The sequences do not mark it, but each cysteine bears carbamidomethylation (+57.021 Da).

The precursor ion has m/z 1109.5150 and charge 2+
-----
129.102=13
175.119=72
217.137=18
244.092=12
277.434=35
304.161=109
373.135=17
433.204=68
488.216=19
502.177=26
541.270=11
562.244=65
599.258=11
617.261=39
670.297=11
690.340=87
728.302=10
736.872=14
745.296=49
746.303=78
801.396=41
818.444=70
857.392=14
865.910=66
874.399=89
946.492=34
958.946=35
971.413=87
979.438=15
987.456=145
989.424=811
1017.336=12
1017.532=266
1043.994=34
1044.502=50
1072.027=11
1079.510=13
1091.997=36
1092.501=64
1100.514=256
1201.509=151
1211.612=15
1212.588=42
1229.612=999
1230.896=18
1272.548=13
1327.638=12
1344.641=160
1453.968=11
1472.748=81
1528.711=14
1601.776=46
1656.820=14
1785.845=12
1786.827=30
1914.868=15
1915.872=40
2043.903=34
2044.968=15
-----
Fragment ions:
1229.612: y10
989.424: b9
1017.532: y8
1100.514: p-H2O^2
1344.641: y11
1201.509: b11
987.456: y17^2
304.161: y2
874.399: b8
971.413: b9-H2O
690.340: y5
1472.748: y12
746.303: b7
175.119: y1
818.444: y6
433.204: y3
865.910: y14^2
562.244: y4
1044.502: y18^2+i
1601.776: y13
1212.588: y10-NH3
801.396: y13^2
617.261: b6
958.946: y16^2
946.492: y7
1043.994: y18^2
2043.903: b18
488.216: b5
217.137: a2
373.135: internal-GGEE
1914.868: b17
1211.612: y10-H2O
857.392: y14-NH3^2
1656.820: b15
736.872: y12^2
1528.711: b14
1272.548: b12
1785.845: b16
244.092: internal-GGE
599.258: b6-H2O
728.302: b7-H2O
Best match: MLGGEEEKDPDAQKKEEER (0.99)
Theoretical neutral mass: 2217.0219 Da
Bonds covered: 16 of 18
Protein match: Complexin-2 (CPLX2, Q6PUV4)
Stretches of unproven order: G4-E5, P10-D11

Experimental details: The sample derives from Homo sapiens. The enzyme used for digestion was trypsin. Frag. method: HCD.